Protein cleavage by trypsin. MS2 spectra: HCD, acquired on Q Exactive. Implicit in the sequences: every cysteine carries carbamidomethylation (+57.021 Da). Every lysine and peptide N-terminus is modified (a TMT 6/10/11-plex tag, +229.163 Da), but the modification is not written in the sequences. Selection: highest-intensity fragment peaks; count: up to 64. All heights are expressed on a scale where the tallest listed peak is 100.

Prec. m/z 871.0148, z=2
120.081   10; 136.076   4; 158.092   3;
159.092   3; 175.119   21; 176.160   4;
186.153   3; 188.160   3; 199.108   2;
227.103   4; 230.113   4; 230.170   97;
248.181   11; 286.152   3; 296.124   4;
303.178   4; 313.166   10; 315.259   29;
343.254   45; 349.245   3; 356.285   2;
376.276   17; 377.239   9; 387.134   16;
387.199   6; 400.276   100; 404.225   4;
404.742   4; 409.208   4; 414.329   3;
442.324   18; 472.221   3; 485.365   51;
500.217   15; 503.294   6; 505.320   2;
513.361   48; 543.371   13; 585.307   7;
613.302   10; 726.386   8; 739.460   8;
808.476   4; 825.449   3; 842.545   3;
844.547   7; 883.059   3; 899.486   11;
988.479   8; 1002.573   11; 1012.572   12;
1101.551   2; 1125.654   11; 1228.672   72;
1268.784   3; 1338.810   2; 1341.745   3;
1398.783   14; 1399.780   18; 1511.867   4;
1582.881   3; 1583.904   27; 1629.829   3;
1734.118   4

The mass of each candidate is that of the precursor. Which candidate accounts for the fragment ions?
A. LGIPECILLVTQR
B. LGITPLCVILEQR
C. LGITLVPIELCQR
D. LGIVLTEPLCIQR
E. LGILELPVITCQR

A, sequence LGIPECILLVTQR. Counting the matched b and y ions gives 16 for A, 8 for B, 8 for C, 8 for D and 8 for E.

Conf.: secure, 99%
Peak identities: b2 400.276, whole tag 230.170, y10 1228.672, a3 485.365, b3 513.361, b1 343.254, a1 315.259, y1 175.119, y12 iso1 1399.780, int(PEC) 387.134, int(IPEC) 500.217, y12 1398.783, b7 1012.572, y8 1002.573, b8 1125.654, b6 899.486, int(PECIL) 613.302, int(PECILL) 726.386, b5 739.460, y4 503.294, y3-NH3 387.199, int(TQ) 230.113, int(PE) 227.103, y2 303.178, y3 404.225, y11 1341.745, y2-NH3 286.152, y7 842.545, y1-NH3 158.092, int(PE-CO) 199.108